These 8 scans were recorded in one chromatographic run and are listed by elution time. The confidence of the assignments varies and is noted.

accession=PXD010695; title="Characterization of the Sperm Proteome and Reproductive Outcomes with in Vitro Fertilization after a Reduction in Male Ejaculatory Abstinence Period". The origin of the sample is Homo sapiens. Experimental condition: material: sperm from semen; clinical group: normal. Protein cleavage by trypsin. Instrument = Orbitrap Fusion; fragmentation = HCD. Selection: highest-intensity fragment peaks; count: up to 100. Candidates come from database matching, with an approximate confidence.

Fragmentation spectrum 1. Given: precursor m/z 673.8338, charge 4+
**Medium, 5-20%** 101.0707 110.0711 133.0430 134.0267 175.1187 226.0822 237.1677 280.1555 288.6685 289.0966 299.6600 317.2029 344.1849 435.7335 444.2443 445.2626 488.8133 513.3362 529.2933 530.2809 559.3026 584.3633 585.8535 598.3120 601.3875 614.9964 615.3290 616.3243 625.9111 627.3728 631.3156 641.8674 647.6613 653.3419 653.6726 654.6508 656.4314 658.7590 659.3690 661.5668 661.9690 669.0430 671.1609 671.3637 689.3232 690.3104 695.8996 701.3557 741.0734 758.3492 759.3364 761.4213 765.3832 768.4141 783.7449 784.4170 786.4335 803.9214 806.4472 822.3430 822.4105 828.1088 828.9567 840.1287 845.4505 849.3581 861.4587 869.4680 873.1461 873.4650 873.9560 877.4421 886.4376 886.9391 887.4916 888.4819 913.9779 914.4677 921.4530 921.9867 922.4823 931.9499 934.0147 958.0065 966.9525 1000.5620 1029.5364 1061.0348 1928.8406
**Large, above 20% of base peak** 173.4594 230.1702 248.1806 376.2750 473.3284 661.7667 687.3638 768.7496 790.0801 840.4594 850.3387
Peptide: (tmt)-GN(deam)QC(cam)C(cam)PPK(tmt)QNQC(cam)C(cam)QPK(tmt) (prob. 75%) / (tmt)-GNQ(deam)C(cam)C(cam)PPK(tmt)QNQC(cam)C(cam)QPK(tmt) (prob. 15%)
Fragment annotation (top candidate): {"101.0707": "imm(Q)", "133.0430": "imm(C(cam))", "230.1702": "intact tag", "237.1677": "y2++", "376.2750": "y1", "473.3284": "y2", "530.2809": "b3", "584.3633": "y3-NH3", "601.3875": "y3", "614.9964": "y11+++", "690.3104": "b4", "701.3557": "b8++", "761.4213": "y4", "765.3832": "b9++", "822.3430": "a5", "822.4105": "b10++", "850.3387": "b5", "873.4650": "y10++", "877.4421": "b11-H2O++", "886.4376": "b11++", "886.9391": "b11++ 13C", "921.4530": "y5", "921.9867": "y11++", "922.4823": "y11++ 13C"}

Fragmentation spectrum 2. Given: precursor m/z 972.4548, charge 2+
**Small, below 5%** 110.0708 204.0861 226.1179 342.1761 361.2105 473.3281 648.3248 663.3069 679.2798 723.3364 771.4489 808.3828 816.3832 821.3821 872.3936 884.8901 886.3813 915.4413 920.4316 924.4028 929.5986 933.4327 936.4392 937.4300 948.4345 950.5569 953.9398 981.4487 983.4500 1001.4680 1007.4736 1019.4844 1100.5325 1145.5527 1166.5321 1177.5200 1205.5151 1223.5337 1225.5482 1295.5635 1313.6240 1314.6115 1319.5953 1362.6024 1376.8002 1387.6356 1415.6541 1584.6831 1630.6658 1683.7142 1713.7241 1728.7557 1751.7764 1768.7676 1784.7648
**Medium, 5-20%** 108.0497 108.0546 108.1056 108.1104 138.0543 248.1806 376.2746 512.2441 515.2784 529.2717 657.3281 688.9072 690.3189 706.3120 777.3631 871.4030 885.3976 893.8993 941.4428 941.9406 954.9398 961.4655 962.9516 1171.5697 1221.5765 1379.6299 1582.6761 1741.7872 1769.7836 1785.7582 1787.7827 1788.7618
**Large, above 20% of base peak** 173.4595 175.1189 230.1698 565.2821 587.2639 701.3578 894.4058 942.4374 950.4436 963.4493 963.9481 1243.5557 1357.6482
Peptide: (tmt)-GYDGWQAVDATPQER and a sodium ion in place of a proton (+21.982 Da), position not fixed by the fragments (prob. 90%)
Fragment annotation: {"175.1189": "y1", "226.1179": "int(PQ)", "230.1698": "intact tag", "512.2441": "y4-NH3", "529.2717": "y4", "565.2821": "b3", "690.3189": "y12++", "701.3578": "y6", "808.3828": "b5", "936.4392": "b6", "937.4300": "y8", "963.4493": "p-H2O++", "963.9481": "p-NH3++", "1007.4736": "b7", "1225.5482": "b9-H2O", "1243.5557": "b9", "1362.6024": "y12-NH3", "1379.6299": "y12", "1741.7872": "a14", "1751.7764": "b14-H2O", "1769.7836": "b14"}

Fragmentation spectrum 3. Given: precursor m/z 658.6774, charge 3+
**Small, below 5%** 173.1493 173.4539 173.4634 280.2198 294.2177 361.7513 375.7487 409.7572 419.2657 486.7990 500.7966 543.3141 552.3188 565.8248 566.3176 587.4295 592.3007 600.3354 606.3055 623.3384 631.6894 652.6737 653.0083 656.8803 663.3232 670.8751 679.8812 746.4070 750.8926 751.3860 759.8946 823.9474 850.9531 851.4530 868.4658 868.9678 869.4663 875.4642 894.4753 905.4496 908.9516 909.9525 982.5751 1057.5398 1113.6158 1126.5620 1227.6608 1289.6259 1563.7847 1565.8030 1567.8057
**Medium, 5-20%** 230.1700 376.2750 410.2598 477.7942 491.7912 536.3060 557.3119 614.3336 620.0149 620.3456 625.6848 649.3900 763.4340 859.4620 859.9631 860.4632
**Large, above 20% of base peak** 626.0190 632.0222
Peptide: (tmt)-K(tmt)YS(ph)YMNIC(cam)K(tmt) (prob. 99%)
Elemental formula: C77[13C]12H144N16[15N]3O24PS2
Precursor error: -1.0 ppm
Fragment annotation: {"230.1700": "intact tag", "294.2177": "b1++", "375.7487": "b2++", "376.2750": "y1", "410.2598": "b3-H3PO4++", "491.7912": "b4-H3PO4++", "536.3060": "y2", "557.3119": "b5-H3PO4++", "587.4295": "b1", "606.3055": "b5++", "614.3336": "b6-H3PO4++", "626.0190": "p-H3PO4+++", "649.3900": "y3", "652.6737": "p-H2O+++", "653.0083": "p-NH3+++", "663.3232": "b6++", "670.8751": "b7-H3PO4++", "746.4070": "y4-NH3", "750.8926": "b8-H3PO4++", "763.4340": "y4", "894.4753": "y5", "982.5751": "b4-H3PO4", "1057.5398": "y6", "1113.6158": "b5-H3PO4", "1126.5620": "y7-H3PO4", "1227.6608": "b6-H3PO4", "1289.6259": "y8-H3PO4"}

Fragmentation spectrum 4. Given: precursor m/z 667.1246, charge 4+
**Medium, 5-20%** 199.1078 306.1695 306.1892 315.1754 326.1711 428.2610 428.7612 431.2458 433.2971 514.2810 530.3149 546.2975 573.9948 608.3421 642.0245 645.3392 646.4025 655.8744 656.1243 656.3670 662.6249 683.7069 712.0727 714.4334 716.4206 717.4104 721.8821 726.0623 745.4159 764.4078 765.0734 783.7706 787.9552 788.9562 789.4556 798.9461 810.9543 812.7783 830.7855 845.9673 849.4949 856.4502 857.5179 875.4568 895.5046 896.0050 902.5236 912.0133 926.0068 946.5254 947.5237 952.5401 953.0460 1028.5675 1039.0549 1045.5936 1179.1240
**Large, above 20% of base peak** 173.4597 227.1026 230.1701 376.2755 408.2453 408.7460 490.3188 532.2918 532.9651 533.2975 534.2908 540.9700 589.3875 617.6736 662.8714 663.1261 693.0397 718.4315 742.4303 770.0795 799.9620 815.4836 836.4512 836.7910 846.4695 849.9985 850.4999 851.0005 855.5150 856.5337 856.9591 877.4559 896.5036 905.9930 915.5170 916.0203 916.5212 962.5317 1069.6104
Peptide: (tmt)-SNTPILVDGK(tmt)DVMPEVNK(tmt) and a sodium ion in place of a proton (+21.982 Da), position not fixed by the fragments (prob. 90%)
Fragment annotation: {"230.1701": "intact tag", "326.1711": "int(PEV)", "376.2755": "y1", "408.2453": "y5++", "431.2458": "b2", "490.3188": "y2", "514.2810": "b3-H2O", "530.3149": "int(DGK(tmt))", "532.2918": "b3", "532.9651": "y10+++", "533.2975": "y10+++ 13C", "589.3875": "y3", "642.0245": "y13+++", "662.6249": "p-H2O++++", "662.8714": "p-NH3++++", "663.1261": "p-NH3++++ 13C", "712.0727": "y15+++", "714.4334": "a5", "718.4315": "y4", "742.4303": "b5", "783.7706": "y17+++", "798.9461": "y10++", "810.9543": "b11++", "815.4836": "y5", "855.5150": "b6", "856.4502": "y11++", "856.9591": "y11++ 13C", "905.9930": "y12++", "926.0068": "b13++", "946.5254": "y6", "962.5317": "y13++", "1028.5675": "y7-NH3", "1039.0549": "b15++", "1045.5936": "y7", "1069.6104": "b8"}

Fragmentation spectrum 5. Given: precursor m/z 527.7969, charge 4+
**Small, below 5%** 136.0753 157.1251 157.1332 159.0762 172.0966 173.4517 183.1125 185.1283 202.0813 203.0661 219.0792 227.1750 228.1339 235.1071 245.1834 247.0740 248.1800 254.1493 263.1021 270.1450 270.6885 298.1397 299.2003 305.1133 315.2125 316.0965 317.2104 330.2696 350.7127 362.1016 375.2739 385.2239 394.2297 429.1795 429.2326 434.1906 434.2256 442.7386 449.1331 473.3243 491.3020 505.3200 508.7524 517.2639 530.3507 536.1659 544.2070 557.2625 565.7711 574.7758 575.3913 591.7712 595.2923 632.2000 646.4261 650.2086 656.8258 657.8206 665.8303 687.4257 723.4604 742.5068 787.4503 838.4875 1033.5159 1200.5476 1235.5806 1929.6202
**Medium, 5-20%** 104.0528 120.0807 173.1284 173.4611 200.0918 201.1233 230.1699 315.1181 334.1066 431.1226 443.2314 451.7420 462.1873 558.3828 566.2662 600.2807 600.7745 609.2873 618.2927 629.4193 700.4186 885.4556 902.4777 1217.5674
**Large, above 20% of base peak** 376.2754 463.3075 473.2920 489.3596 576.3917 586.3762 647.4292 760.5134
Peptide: K(tmt)DLNSDMDSILASLK(tmt) (prob. 98%)
Elemental formula: C85[13C]8H160N20[15N]2O30S
Precursor error: -0.7 ppm
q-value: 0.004
Fragment annotation: {"104.0528": "imm(M)", "157.1332": "int(LA-CO)", "159.0762": "int(AS)", "173.1284": "int(SI-CO)", "183.1125": "int(SI-H2O)", "185.1283": "int(LA)", "201.1233": "int(SI)", "202.0813": "int(NS)", "203.0661": "int(SD)", "219.0792": "int(DM-CO)", "227.1750": "int(IL)", "228.1339": "int(LN)", "230.1699": "intact tag", "245.1834": "y2++", "247.0740": "int(DM)", "315.2125": "y4-H2O++", "316.0965": "int(SDM-H2O)", "330.2696": "a1", "334.1066": "int(SDM)", "350.7127": "b4++", "362.1016": "int(DMD)", "376.2754": "y1", "385.2239": "b5-H2O++", "394.2297": "b5++", "429.2326": "int(DSIL)", "442.7386": "b6-H2O++", "443.2314": "b6-NH3++", "449.1331": "int(SDMD)", "451.7420": "b6++", "473.2920": "b2", "489.3596": "y2", "508.7524": "b7-NH3++", "517.2639": "b7++", "558.3828": "a3", "565.7711": "b8-H2O++", "566.2662": "b8-NH3++", "574.7758": "b8++", "576.3917": "y3", "586.3762": "b3", "609.2873": "b9-H2O++", "618.2927": "b9++", "629.4193": "y4-H2O", "647.4292": "y4", "665.8303": "b10-H2O++", "700.4186": "b4", "742.5068": "y5-H2O", "760.5134": "y5", "787.4503": "b5", "885.4556": "b6-NH3", "902.4777": "b6", "1033.5159": "b7", "1217.5674": "b9-H2O", "1235.5806": "b9"}

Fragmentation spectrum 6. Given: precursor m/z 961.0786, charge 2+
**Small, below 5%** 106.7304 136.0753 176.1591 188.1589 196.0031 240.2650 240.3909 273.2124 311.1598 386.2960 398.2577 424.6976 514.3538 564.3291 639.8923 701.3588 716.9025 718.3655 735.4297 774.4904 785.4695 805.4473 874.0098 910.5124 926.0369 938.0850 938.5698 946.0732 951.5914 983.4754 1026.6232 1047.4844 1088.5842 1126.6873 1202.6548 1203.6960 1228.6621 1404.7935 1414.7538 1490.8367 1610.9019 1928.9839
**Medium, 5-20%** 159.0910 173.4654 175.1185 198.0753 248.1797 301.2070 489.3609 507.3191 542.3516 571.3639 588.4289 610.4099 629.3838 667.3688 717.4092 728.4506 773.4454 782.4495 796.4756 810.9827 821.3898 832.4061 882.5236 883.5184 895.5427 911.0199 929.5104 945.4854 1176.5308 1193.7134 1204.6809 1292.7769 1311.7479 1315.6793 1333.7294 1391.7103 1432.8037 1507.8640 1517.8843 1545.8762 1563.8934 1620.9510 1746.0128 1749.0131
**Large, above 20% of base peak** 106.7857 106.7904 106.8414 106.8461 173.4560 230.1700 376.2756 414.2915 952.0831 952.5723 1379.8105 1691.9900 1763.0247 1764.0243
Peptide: (tmt)-ALQSVGQIVGEVLK(tmt) with a sodium ion in place of a proton (+21.982 Da) (unlocalised) (prob. 90%)
Fragment annotation: {"230.1700": "intact tag", "273.2124": "a1", "301.2070": "b1", "376.2756": "y1", "386.2960": "a2", "414.2915": "b2", "489.3609": "y2", "514.3538": "a3", "542.3516": "b3", "588.4289": "y3", "629.3838": "b4", "728.4506": "b5", "785.4695": "b6", "796.4756": "y5", "810.9827": "y13++", "895.5427": "y6", "952.0831": "p-H2O++", "952.5723": "p-NH3++", "1026.6232": "b8", "1193.7134": "y9", "1292.7769": "y10", "1333.7294": "b11", "1379.8105": "y11", "1432.8037": "b12", "1490.8367": "y12-NH3", "1507.8640": "y12", "1517.8843": "a13", "1545.8762": "b13", "1620.9510": "y13"}

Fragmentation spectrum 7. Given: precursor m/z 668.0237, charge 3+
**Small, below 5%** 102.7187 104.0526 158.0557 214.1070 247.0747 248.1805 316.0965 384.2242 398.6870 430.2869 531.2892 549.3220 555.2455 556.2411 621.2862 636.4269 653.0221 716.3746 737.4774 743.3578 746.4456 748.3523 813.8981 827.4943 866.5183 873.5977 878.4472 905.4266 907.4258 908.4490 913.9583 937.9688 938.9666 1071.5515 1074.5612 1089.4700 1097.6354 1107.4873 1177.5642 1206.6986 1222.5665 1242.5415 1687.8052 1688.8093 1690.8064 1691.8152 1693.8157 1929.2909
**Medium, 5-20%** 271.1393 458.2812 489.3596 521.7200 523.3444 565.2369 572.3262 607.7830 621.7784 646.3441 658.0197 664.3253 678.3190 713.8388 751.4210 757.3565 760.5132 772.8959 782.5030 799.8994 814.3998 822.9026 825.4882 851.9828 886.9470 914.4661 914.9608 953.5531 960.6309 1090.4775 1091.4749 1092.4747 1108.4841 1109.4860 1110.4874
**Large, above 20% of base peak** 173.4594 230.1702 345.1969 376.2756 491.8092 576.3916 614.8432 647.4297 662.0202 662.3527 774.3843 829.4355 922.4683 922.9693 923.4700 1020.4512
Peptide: (tmt)-DLNSDMDSILASLK(tmt) with a sodium ion in place of a proton (+21.982 Da) (unlocalised) (prob. 90%)
Fragment annotation: {"104.0526": "imm(M)", "230.1702": "intact tag", "345.1969": "b1", "376.2756": "y1", "430.2869": "a2", "458.2812": "b2", "489.3596": "y2", "549.3220": "y8++", "572.3262": "b3", "576.3916": "y3", "614.8432": "y9++", "647.4297": "y4", "662.0202": "p-H2O+++", "662.3527": "p-NH3+++", "757.3565": "b5-NH3", "760.5132": "y5", "772.8959": "y12++", "774.3843": "b5", "829.4355": "y13++", "873.5977": "y6", "905.4266": "b6", "960.6309": "y7", "1097.6354": "y8", "1242.5415": "b9"}

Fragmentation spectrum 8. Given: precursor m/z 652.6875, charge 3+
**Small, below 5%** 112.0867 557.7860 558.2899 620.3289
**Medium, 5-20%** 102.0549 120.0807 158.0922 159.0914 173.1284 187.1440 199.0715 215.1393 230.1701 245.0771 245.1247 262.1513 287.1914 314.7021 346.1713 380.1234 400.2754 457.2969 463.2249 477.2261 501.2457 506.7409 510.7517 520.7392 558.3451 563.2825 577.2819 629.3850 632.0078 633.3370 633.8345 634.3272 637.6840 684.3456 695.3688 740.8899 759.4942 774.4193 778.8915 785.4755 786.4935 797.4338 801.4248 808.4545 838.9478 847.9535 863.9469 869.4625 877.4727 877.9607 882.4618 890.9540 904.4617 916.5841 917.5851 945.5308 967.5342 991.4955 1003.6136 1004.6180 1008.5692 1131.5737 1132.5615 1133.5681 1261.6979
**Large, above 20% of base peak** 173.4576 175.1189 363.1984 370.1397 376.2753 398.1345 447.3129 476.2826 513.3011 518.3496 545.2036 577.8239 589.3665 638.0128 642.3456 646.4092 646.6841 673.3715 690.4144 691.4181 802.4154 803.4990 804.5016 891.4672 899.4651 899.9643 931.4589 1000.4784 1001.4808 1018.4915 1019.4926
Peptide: (tmt)-GLGTDEESILTLLTSR with a sodium ion in place of a proton (+21.982 Da) (unlocalised) (prob. 90%)
Fragment annotation: {"102.0549": "imm(E)", "112.0867": "imm(R-NH3)", "158.0922": "y1-NH3", "175.1189": "y1", "230.1701": "intact tag", "245.1247": "y2-NH3", "262.1513": "y2", "287.1914": "b1", "346.1713": "y3-NH3", "363.1984": "y3", "400.2754": "b2", "457.2969": "b3", "476.2826": "y4", "558.3451": "b4", "577.8239": "y10++", "589.3665": "y5", "633.3370": "y11-H2O++", "633.8345": "y11-NH3++", "642.3456": "y11++", "646.6841": "p-H2O+++", "673.3715": "b5", "690.4144": "y6", "774.4193": "a6", "778.8915": "y14++", "802.4154": "b6", "803.4990": "y7", "916.5841": "y8", "1003.6136": "y9", "1004.6180": "y9 13C"}